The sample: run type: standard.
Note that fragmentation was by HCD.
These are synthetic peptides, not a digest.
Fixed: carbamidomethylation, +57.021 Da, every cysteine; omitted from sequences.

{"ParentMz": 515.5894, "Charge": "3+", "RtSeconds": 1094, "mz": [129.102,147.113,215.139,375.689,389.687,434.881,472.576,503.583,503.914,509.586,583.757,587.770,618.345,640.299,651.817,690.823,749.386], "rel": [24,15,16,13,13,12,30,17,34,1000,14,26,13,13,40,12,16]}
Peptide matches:
* ELKCQHMQELTK [fairly confident]
Mods: only the fixed ones
Chemical formula: C64H109N19O21S2
Calculated monoisotopic mass: 1543.7487 Da
Explained intensity: 95%
Backbone bonds with an ion: 6 of 11
Fragment ions:
- parent-H2O^3, 509.586
- y10^2, 651.817
- y11^3, 472.576
- y9^2, 587.770
- y1-H2O, 129.102
- a2, 215.139
- y6, 749.386
- y1, 147.113
- b9-H2O^2, 583.757
- b6-H2O^2, 389.687
- y5, 618.345
- b10-H2O^2, 640.299
- b11-H2O^2, 690.823
- y10^3, 434.881